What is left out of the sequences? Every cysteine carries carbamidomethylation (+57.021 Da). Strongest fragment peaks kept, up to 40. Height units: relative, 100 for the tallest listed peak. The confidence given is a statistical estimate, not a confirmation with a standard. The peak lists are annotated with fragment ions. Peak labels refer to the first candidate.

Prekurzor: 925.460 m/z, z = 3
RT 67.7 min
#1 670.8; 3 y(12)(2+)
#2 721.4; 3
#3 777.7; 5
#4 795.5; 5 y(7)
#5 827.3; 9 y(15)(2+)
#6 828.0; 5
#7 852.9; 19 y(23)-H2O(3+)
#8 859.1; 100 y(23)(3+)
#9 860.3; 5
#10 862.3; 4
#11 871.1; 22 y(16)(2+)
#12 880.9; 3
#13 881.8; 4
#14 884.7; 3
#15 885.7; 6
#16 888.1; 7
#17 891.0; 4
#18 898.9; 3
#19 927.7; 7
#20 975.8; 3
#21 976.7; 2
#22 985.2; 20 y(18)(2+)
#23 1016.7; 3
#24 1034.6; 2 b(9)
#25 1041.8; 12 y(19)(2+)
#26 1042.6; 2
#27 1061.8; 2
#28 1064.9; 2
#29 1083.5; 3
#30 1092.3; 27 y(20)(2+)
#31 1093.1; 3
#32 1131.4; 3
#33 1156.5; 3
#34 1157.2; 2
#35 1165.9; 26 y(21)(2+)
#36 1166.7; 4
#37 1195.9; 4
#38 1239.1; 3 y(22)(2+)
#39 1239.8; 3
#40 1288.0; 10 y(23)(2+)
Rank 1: LSPFFTLDLSPTDDKSSKPSSFTEK
Confidence: 90%
Chemical formula: C125H192N28O43
Monoisotopic mass: 2773.3698 Da
Share of listed intensity explained: 73%
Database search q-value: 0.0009
Protein: Rho GTPase-activating protein 32 (Arhgap32, Q811P8)
Residues: 862-886
Order not fixed by the main ion series: L1-S2, D8-L9, P11-D13, D14-K18, P19-K25

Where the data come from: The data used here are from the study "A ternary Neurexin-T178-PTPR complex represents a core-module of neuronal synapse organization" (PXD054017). Organisms in this study: Mus musculus and Rattus norvegicus. Experimental condition: material: brain membrane fraction; treatment: affinity purification with anti-NRX1A; method: Orbitrap Elite, CID top10. Proteolysis: trypsin. The experiment used CID for fragmentation. Fragment masses are of low resolution, good to about 0.5 m/z.